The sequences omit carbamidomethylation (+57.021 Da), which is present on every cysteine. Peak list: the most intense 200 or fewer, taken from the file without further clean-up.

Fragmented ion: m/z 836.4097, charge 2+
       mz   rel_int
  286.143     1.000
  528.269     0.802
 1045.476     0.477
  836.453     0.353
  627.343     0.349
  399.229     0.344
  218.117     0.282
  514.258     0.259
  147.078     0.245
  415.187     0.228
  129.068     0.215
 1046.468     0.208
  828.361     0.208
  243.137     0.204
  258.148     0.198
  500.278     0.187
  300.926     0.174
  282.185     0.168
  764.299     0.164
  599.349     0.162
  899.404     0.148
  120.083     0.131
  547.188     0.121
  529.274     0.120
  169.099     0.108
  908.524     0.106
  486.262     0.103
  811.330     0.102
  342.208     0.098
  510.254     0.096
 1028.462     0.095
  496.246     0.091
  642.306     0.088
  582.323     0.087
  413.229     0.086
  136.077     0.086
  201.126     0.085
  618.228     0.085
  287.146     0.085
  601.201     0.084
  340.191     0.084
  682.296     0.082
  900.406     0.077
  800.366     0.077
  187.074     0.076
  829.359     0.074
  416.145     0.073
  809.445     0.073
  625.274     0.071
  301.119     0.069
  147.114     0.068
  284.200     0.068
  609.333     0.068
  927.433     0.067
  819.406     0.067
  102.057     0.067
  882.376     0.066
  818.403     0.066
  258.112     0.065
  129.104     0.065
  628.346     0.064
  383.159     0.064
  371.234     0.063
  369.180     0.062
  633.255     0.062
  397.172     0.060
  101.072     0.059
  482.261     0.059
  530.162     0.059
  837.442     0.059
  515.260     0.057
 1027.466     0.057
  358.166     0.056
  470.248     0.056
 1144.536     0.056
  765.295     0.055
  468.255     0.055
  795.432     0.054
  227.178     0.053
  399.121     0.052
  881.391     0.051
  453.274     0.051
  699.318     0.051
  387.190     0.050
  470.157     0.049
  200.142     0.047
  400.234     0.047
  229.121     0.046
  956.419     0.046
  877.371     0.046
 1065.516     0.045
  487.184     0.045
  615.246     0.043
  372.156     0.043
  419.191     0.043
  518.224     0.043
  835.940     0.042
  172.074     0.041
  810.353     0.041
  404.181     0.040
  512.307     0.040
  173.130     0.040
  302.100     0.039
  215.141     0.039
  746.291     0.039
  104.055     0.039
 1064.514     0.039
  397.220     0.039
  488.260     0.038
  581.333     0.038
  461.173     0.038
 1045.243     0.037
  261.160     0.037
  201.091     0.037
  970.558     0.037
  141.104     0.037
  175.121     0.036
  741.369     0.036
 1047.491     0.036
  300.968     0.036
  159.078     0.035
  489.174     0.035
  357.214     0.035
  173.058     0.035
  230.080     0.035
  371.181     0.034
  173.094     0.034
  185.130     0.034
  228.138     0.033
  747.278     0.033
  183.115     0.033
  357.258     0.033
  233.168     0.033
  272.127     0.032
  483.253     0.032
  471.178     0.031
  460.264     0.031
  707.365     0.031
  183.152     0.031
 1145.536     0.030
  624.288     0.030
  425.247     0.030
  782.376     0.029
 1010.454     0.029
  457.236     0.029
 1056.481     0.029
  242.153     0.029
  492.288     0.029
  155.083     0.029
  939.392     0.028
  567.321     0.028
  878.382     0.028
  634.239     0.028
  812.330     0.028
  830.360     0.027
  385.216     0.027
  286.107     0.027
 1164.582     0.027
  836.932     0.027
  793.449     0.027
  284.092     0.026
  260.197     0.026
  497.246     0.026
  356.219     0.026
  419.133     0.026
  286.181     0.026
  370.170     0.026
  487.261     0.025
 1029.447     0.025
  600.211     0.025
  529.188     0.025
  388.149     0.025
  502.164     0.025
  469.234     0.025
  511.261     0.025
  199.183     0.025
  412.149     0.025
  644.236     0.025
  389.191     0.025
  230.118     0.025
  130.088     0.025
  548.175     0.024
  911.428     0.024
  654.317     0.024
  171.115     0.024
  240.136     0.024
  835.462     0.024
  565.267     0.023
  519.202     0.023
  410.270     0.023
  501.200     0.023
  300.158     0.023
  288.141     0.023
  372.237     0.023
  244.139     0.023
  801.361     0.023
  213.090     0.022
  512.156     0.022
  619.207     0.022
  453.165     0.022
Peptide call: DGLIEVPAIMDNGEAGA [confident, 99%]
PTMs: none | Elemental formula: C70H114N18O27S | Theoretical neutral mass: 1670.7822 Da | Bond coverage: 12 of 16 | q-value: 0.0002 | From protein: Aspartyl/glutamyl-tRNA(Asn/Gln) amidotransferase subunit C (gatC, A0AAW9JYV2) | Location: 85-101 | Order taken from the database: D1-G2, P7-A8, G13-E14, G16-A17
Labelled peaks: 286.143 = b3 | 528.269 = b5 | 1045.476 = y11 | 627.343 = b6 | 399.229 = b4 | 218.117 = y3 | 147.078 = y2 | 129.068 = y2-H2O | 243.137 = IE internal | 258.148 = a3 | 500.278 = a5 | 282.185 = PAI internal | 764.299 = y8 | 599.349 = a6 | 529.274 = b5 isotope | 169.099 = PA internal | 908.524 = b9 | 342.208 = IEV internal | 510.254 = b5-H2O | 1028.462 = y11-NH3 | 413.229 = PAIM internal | 201.126 = EV-CO internal | 287.146 = b3 isotope | 187.074 = GE internal | 416.145 = DNGE internal | 301.119 = NGE internal | 284.200 = GLI internal | 609.333 = b6-H2O | 102.057 = immonium E | 258.112 = GEA internal | 628.346 = b6 isotope | 371.234 = a4 | 633.255 = y7 | 1027.466 = y11-H2O | 1144.536 = y12 | 795.432 = b8 | 227.178 = LI internal | 400.234 = b4 isotope | 229.121 = EV internal | 877.371 = y9 | 615.246 = y7-H2O | 372.156 = NGEA internal | 518.224 = y6 | 172.074 = NG internal | 404.181 = y5 | 215.141 = IE-CO internal | 746.291 = y8-H2O | 104.055 = immonium M | 201.091 = EA internal | 141.104 = PA-CO internal | 159.078 = GE-CO internal | 173.058 = b2 | 230.080 = DN internal | 173.094 = EA-CO internal | 185.130 = AI internal | 747.278 = y8-NH3 | 1145.536 = y12 isotope | 878.382 = y9 isotope | 356.219 = LIE internal | 511.261 = b5-H2O isotope | 199.183 = LI-CO internal | 171.115 = GL internal | 501.200 = y6-NH3 | 372.237 = a4 isotope | 244.139 = IE internal isotope

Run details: Sample conditions: material: bacterial cells; medium: meat simulation medium; time: exponential growth phase. The enzyme used for digestion was trypsin. How were the spectra acquired? On Q Exactive HF-X, using HCD.